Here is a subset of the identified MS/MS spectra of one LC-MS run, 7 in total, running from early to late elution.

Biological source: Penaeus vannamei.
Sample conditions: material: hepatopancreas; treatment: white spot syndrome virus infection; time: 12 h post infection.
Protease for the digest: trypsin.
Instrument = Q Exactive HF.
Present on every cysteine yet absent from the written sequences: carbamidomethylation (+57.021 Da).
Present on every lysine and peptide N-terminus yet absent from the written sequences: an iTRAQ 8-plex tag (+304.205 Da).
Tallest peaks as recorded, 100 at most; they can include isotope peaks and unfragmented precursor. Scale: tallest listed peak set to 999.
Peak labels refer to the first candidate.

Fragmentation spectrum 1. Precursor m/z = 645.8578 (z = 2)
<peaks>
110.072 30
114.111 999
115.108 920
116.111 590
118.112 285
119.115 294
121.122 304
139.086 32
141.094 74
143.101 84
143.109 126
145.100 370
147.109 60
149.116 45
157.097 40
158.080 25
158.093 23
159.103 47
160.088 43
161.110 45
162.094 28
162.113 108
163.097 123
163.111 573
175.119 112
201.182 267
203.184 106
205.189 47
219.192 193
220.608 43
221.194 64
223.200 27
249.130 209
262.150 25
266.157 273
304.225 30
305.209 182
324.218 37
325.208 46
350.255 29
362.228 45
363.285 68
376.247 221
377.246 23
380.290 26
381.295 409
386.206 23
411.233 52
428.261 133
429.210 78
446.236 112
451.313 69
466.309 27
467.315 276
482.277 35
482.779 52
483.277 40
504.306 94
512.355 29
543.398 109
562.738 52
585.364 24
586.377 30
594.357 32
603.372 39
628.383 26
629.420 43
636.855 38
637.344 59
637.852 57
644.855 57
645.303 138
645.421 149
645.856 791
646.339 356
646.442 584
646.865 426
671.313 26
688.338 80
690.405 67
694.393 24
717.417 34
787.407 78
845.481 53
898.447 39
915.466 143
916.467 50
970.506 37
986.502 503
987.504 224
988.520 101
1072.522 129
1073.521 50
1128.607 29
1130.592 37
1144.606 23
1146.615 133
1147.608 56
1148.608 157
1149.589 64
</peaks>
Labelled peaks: 175.119 (y1), 262.150 (y2), 446.236 (y4), 688.338 (y6), 787.407 (y7), 915.466 (y8), 376.247 (b1), 504.306 (b2), 603.372 (b3), 717.417 (b4), 845.481 (b5), 158.093 (y1-NH3), 429.210 (y4-NH3), 671.313 (y6-NH3), 898.447 (y8-NH3), 585.364 (b3-H2O), 636.855 (p-H2O 2+), 637.344 (p-NH3 2+), 645.856 (p 2+), 114.111 (tag reporter), 115.108 (tag reporter), 116.111 (tag reporter), 118.112 (tag reporter), 119.115 (tag reporter), 121.122 (tag reporter), 916.467 (y8 isotope)
Interpretation: AQVNQPSSR
How sure: confident, 99%
Calculated mass: 1289.6995 Da; Taxon: Penaeus vannamei

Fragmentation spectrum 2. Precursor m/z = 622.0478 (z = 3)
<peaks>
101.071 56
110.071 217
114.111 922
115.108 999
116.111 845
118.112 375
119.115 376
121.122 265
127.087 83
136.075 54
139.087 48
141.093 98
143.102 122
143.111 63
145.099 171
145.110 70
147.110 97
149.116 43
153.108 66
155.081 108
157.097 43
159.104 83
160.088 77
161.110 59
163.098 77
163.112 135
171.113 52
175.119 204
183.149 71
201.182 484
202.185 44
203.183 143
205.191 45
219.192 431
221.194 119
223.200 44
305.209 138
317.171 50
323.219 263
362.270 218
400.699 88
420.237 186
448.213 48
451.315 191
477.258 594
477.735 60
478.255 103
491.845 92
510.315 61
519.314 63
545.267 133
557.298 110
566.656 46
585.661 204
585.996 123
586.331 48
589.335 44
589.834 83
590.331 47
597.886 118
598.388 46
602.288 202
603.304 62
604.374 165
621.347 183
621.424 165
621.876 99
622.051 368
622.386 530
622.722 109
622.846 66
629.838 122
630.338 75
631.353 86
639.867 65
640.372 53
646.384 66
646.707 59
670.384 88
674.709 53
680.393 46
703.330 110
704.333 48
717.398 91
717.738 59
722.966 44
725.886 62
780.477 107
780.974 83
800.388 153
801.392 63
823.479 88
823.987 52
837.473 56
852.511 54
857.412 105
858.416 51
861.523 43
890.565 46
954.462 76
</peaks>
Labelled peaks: 451.315 (y1), 491.845 (y3 2+), 597.886 (y5 2+), 722.966 (y7 2+), 420.237 (b1), 557.298 (b2), 670.384 (b3), 622.051 (p 3+), 110.071 (Imm-H), 305.209 (cleaved tag), 114.111 (tag reporter), 115.108 (tag reporter), 116.111 (tag reporter), 118.112 (tag reporter), 119.115 (tag reporter), 121.122 (tag reporter), 598.388 (y5 2+ isotope), 622.386 (p 3+ isotope), 622.722 (p 3+ 2nd isotope)
Interpretation: DHLPDKVK
How sure: probable, 90%
Calculated mass: 1863.1346 Da; Taxon: Penaeus vannamei

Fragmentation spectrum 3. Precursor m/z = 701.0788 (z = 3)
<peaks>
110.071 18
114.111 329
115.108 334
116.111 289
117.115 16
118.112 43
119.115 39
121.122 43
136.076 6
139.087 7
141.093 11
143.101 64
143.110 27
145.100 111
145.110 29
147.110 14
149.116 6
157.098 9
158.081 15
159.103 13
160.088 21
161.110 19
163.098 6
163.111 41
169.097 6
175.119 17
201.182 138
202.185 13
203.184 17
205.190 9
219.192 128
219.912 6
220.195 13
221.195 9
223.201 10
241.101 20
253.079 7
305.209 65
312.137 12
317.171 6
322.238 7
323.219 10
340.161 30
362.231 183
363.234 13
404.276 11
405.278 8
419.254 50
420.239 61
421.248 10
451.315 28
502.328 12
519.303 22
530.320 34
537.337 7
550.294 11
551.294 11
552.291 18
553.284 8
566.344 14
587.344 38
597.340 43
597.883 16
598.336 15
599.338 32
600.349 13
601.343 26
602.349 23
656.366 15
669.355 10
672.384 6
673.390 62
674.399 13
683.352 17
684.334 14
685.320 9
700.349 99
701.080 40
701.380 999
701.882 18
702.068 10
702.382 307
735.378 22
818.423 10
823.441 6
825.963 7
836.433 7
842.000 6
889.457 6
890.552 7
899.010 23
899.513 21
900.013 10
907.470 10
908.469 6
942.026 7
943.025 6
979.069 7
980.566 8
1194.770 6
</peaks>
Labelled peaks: 451.315 (y1), 566.344 (y2), 1194.770 (y5), 597.883 (y5 2+), 420.239 (b1), 519.303 (b2), 735.378 (b4), 836.433 (b5), 907.470 (b6), 825.963 (b10 2+), 818.423 (b5-H2O), 889.457 (b6-H2O), 701.080 (p 3+), 114.111 (tag reporter), 115.108 (tag reporter), 116.111 (tag reporter), 117.115 (tag reporter), 118.112 (tag reporter), 119.115 (tag reporter), 121.122 (tag reporter), 908.469 (b6 isotope)
Interpretation: DVTDTAPVKDK
How sure: probable, 90%
Calculated mass: 2100.2195 Da; Taxon: Penaeus vannamei

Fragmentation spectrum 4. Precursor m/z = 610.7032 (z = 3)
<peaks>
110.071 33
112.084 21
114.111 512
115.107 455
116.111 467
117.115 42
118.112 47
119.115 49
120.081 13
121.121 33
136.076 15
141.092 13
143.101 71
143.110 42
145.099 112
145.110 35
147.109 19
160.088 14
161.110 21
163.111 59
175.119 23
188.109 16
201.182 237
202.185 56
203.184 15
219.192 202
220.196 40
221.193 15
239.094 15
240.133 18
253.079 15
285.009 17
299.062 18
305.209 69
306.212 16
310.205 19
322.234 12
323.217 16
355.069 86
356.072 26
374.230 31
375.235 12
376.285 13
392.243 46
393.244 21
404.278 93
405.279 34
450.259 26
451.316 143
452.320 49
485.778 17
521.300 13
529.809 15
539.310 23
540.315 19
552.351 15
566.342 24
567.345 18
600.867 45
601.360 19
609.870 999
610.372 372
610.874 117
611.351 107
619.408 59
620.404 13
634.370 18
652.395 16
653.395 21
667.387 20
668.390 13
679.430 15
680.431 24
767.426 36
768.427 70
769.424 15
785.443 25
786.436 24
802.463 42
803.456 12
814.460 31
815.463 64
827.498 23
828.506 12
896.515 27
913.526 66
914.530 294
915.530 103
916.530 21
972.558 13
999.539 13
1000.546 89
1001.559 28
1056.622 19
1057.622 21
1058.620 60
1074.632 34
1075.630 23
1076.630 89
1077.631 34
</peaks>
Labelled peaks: 451.316 (y1), 619.408 (y3), 310.205 (y3 2+), 404.278 (b1), 634.370 (b3), 802.463 (b5), 376.285 (a1), 305.209 (cleaved tag), 114.111 (tag reporter), 115.107 (tag reporter), 116.111 (tag reporter), 117.115 (tag reporter), 118.112 (tag reporter), 119.115 (tag reporter), 121.121 (tag reporter), 306.212 (cleaved tag isotope), 405.279 (b1 isotope), 452.320 (y1 isotope)
Interpretation: VETPAPAAAVPAK
How sure: probable, 90%
Calculated mass: 1829.0872 Da; Taxon: Penaeus vannamei

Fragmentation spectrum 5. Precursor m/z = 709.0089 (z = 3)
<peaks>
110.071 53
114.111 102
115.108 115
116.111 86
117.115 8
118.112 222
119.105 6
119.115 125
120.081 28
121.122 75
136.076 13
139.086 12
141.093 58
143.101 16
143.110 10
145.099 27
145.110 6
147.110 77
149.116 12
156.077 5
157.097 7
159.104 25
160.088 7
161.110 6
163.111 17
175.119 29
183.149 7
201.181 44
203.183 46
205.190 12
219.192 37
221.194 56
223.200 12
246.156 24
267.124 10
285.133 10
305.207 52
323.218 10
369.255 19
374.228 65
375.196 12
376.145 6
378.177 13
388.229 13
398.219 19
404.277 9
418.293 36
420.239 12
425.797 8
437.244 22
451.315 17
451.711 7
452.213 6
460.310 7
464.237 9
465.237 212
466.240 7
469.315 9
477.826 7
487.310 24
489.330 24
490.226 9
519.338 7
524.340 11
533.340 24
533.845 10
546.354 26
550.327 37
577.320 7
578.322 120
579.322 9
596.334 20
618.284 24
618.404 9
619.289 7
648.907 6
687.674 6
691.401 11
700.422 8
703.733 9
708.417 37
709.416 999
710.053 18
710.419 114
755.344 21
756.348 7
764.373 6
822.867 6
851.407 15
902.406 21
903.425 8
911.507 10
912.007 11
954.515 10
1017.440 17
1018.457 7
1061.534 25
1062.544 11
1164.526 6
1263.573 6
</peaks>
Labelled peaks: 175.119 (y1), 246.156 (y2), 375.196 (y3), 490.226 (y4), 618.284 (y5), 755.344 (y6), 378.177 (y6 2+), 902.406 (y7), 451.711 (y7 2+), 1017.440 (y8), 1164.526 (y9), 418.293 (b1), 489.330 (b2), 546.354 (b3), 700.422 (b5), 687.674 (p-CH4SO 3+), 110.071 (Imm-H), 114.111 (tag reporter), 115.108 (tag reporter), 116.111 (tag reporter), 117.115 (tag reporter), 118.112 (tag reporter), 119.105 (tag reporter), 119.115 (tag reporter), 121.122 (tag reporter), 452.213 (y7 2+ isotope), 619.289 (y5 isotope), 756.348 (y6 isotope)
Interpretation: LAGPGM[+15.9949]NFDFHQDEAR
How sure: confident, 99%
Calculated mass: 2124.0001 Da; Taxon: Penaeus vannamei

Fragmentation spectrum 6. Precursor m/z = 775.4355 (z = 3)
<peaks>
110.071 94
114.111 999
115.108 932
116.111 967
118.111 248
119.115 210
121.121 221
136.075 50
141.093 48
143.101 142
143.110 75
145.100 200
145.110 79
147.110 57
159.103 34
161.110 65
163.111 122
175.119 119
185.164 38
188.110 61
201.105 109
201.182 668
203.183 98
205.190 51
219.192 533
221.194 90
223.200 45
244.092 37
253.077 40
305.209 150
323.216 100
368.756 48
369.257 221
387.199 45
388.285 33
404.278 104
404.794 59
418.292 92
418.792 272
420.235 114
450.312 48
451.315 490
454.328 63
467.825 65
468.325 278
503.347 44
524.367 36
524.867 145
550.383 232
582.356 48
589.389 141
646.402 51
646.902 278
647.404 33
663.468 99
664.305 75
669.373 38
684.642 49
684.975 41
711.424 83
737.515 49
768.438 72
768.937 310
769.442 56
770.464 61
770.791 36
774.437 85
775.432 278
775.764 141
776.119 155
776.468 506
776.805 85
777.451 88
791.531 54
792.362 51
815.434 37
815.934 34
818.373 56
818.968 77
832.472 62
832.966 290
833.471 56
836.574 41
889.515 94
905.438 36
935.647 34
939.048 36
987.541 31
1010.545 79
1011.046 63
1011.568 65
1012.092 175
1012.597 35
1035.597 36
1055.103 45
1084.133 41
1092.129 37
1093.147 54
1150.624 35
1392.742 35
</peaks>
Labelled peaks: 451.315 (y1), 582.356 (y2), 987.541 (y5), 420.235 (b1), 664.305 (b3), 792.362 (b4), 905.438 (b5), 669.373 (b6 2+), 815.434 (b8 2+), 775.432 (p 3+), 136.075 (Imm-Y), 305.209 (cleaved tag), 114.111 (tag reporter), 115.108 (tag reporter), 116.111 (tag reporter), 118.111 (tag reporter), 119.115 (tag reporter), 121.121 (tag reporter), 775.764 (p 3+ isotope), 815.934 (b8 2+ isotope)
Interpretation: DEDQIKYEIMK
How sure: probable, 90%
Calculated mass: 2323.2862 Da

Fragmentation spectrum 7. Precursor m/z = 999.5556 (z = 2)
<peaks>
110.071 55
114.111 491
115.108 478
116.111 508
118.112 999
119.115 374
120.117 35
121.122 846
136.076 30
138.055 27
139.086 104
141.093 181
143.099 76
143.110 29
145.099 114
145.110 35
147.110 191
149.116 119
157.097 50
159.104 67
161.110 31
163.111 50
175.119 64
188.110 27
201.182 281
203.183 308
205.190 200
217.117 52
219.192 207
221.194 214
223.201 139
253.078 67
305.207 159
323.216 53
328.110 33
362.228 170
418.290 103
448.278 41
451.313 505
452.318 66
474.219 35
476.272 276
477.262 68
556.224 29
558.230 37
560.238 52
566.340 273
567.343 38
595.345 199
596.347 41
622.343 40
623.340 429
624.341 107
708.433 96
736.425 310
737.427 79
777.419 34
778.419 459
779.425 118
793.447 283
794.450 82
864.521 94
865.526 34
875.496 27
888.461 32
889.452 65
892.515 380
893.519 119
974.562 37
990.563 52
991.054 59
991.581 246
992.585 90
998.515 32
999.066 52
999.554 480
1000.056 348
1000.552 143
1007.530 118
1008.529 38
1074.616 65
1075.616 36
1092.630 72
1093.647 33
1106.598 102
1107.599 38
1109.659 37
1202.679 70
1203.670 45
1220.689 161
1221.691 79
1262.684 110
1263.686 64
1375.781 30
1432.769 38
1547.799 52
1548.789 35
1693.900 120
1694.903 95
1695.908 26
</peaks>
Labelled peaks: 451.313 (y1), 566.340 (y2), 778.419 (y4), 1007.530 (y6), 1106.598 (y7), 1262.684 (y9), 1375.781 (y10), 362.228 (b1), 476.272 (b2), 623.340 (b3), 736.425 (b4), 793.447 (b5), 892.515 (b6), 991.581 (b7), 1092.630 (b8), 1220.689 (b9), 1432.769 (b11), 1547.799 (b12), 888.461 (y5-H2O), 889.452 (y5-NH3), 875.496 (b6-NH3), 974.562 (b7-NH3), 1074.616 (b8-H2O), 1202.679 (b9-H2O), 448.278 (a2), 595.345 (a3), 708.433 (a4), 864.521 (a6), 990.563 (p-H2O 2+), 999.554 (p 2+), 157.097 (int. GV), 328.110 (int. PDD), 114.111 (tag reporter), 115.108 (tag reporter), 116.111 (tag reporter), 118.112 (tag reporter), 119.115 (tag reporter), 120.117 (tag reporter), 121.122 (tag reporter), 452.318 (y1 isotope), 567.343 (y2 isotope), 596.347 (a3 isotope), 624.341 (b3 isotope), 737.427 (b4 isotope), 779.425 (y4 isotope), 794.450 (b5 isotope), 865.526 (a6 isotope), 893.519 (b6 isotope), 992.585 (b7 isotope), 1000.056 (p 2+ isotope), 1000.552 (p 2+ 2nd isotope), 1008.529 (y6 isotope), 1075.616 (b8-H2O isotope), 1107.599 (y7 isotope), 1221.691 (b9 isotope), 1263.686 (y9 isotope), 1548.789 (b12 isotope)
Interpretation: GNFIGVVTQPDDK
How sure: confident, 99%
Calculated mass: 1997.1043 Da; Taxon: Penaeus vannamei